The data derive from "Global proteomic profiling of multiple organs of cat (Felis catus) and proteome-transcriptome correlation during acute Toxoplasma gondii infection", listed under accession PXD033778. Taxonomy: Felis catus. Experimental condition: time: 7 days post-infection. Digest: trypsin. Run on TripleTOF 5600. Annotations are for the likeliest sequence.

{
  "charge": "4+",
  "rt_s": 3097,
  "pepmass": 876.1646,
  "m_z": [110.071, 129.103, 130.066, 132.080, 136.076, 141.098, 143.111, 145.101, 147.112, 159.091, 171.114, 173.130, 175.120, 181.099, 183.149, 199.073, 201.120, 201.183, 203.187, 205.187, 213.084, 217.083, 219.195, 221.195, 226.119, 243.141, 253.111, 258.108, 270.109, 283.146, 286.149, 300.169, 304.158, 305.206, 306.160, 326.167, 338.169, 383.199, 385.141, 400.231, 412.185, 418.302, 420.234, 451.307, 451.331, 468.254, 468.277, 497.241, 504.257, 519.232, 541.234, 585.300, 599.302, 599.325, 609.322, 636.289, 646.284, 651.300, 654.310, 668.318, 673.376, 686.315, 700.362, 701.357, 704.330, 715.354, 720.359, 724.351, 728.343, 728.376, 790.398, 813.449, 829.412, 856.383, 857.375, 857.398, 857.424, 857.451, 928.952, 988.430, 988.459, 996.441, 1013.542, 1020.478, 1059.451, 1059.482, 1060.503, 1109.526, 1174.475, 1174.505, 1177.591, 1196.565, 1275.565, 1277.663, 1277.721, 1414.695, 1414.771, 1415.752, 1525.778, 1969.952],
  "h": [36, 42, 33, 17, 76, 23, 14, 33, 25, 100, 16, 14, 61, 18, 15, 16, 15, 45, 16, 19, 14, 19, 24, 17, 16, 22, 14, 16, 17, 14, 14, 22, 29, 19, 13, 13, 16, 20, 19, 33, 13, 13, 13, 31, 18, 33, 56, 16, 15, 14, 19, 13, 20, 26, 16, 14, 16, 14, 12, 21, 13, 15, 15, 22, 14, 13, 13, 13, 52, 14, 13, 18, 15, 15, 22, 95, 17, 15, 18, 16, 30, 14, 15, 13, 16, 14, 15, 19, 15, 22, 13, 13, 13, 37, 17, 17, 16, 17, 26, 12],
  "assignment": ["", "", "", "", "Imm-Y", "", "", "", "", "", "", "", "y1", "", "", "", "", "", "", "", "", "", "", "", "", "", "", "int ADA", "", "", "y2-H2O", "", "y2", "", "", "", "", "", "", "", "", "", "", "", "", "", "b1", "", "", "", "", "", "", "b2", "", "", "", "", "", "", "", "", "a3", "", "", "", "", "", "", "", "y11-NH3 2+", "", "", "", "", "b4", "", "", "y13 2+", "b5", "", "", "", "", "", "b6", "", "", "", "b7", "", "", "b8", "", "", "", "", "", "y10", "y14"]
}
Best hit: [+304.2054]-YMEEMADTADAIEMATLDK[+304.2054]EMAEER (confidence 0.99)
Elemental formula: C132[13C]14H237N35[15N]2O53S4 | Precursor mass error: +0.3 ppm | Share of listed intensity explained: 24% | Backbone bonds with an ion: 12 of 24 | Protein match: Dynactin subunit 1 (DCTN1, A0ABI7YC85) | Position in protein: 293-317 | Precursor neutral mass: 3500.629 Da | Order not fixed by the main ion series: A9-A11, E13-A15, T16-E23